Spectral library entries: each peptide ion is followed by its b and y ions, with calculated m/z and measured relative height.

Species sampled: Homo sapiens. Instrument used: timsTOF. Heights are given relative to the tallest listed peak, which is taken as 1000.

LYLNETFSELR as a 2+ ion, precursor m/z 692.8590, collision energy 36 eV
```
277.155, 338 b2
390.239, 371 b3
504.278, 616 y4
504.282, 768 b4
651.346, 1000 y5
734.372, 324 b6
752.394, 609 y6
881.436, 662 y7
881.440, 629 b7
995.479, 828 y8
1108.563, 543 y9
1271.627, 152 y10
```

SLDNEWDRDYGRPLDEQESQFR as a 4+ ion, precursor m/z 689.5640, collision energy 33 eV
```
316.150, 1000 b3
322.187, 802 y2
430.193, 744 b4
537.278, 523 y4
624.796, 546 y10^2+
666.321, 768 y5
731.358, 965 y12^2+
794.379, 419 y6
812.889, 558 y13^2+
916.914, 442 b15^2+
923.422, 453 y7
981.435, 732 b16^2+
1038.449, 1000 y8
```

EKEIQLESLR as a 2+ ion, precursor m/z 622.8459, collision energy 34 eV
```
258.145, 453 b2
375.235, 175 y3
387.187, 708 b3
500.271, 445 b4
504.278, 438 y4
617.362, 358 y5
628.330, 350 b5
741.414, 869 b6
745.420, 1000 y6
858.504, 416 y7
870.457, 701 b7
987.547, 606 y8
```

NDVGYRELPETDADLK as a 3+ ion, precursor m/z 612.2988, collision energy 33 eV
```
260.197, 722 y2
375.224, 826 y3
396.193, 1000 y7^2+
446.261, 661 y4
587.280, 548 b10^2+
695.318, 669 b12^2+
730.836, 870 b13^2+
788.350, 591 b14^2+
844.892, 496 b15^2+
888.431, 330 y8
```

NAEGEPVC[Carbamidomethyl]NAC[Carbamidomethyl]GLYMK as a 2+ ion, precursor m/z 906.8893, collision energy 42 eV
```
372.151, 492 b4
501.194, 645 b5
598.247, 73 b6
697.315, 314 b7
842.390, 1000 y7
1312.585, 185 y11
1372.562, 314 b13
1498.649, 564 y13
```

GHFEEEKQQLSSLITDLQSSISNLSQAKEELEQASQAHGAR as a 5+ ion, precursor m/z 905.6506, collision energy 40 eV
```
511.274, 867 y5
613.794, 667 b10^2+
639.332, 625 y6
700.826, 783 b12^2+
726.364, 200 y7
729.284, 417 b6
757.368, 550 b13^2+
813.910, 708 b14^2+
876.935, 850 y16^2+
920.451, 525 y17^2+
921.947, 633 b16^2+
925.460, 417 y9
976.993, 450 y18^2+
1034.014, 658 y19^2+
1042.518, 975 b18^2+
1077.530, 558 y20^2+
1177.588, 575 y22^2+
1221.104, 408 y23^2+
1285.134, 1000 y24^2+
1286.630, 483 b23^2+
```

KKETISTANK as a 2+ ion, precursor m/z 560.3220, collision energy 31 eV
```
261.156, 786 y2
433.241, 722 y4
487.287, 1000 b4
520.273, 87 y5
600.372, 270 b5
633.357, 71 y6
734.404, 611 y7
859.488, 500 b8
863.447, 262 y8
973.531, 532 b9
991.542, 460 y9
```

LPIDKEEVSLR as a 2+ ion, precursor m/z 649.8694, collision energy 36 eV
```
324.228, 624 b3
474.303, 323 y4
603.346, 1000 y5
732.389, 581 y6
825.435, 398 b7
860.484, 581 y7
975.511, 97 y8
1088.595, 624 y9
1185.647, 591 y10
```